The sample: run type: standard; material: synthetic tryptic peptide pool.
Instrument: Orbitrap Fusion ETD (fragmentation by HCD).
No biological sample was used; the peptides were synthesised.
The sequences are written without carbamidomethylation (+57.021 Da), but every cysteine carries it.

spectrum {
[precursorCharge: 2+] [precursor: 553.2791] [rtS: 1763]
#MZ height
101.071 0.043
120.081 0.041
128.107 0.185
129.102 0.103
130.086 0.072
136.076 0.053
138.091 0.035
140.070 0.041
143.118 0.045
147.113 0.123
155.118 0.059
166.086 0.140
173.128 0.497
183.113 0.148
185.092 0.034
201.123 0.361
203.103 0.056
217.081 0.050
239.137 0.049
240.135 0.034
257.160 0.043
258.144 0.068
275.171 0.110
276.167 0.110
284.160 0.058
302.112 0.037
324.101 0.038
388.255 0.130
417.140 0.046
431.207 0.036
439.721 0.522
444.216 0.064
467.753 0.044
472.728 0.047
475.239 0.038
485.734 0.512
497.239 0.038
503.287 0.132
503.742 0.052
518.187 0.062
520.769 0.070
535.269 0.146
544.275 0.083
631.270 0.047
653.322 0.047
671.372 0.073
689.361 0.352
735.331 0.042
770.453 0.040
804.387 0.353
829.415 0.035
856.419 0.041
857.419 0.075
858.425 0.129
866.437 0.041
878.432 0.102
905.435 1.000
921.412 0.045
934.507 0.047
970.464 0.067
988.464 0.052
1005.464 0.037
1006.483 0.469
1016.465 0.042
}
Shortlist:
- VTTDWDLQK | very strong, 99%
PTMs: none | Elemental formula: C49H76N12O17 | Precursor mass error: -1.3 ppm | Bonds covered: 7 of 8 | Precursor neutral mass: 1104.544 Da | Cleavage: one end was not made by the enzyme
Identified fragments: 147.113 (y1) | 275.171 (y2) | 388.255 (y3) | 689.361 (y5) | 804.387 (y6) | 905.435 (y7) | 1006.483 (y8) | 503.742 (y8++) | 201.123 (b2) | 129.102 (y1-H2O) | 130.086 (y1-NH3) | 257.160 (y2-H2O) | 258.144 (y2-NH3) | 444.216 (y7-H2O++) | 988.464 (y8-H2O) | 183.113 (b2-H2O) | 284.160 (b3-H2O) | 173.128 (a2) | 544.275 (precursor-H2O++) | 185.092 (int TT-H2O) | 203.103 (int TT) | 217.081 (int TD) | 302.112 (int DW) | 417.140 (int DWD) | 518.187 (int TDWD) | 101.071 (immonium Q)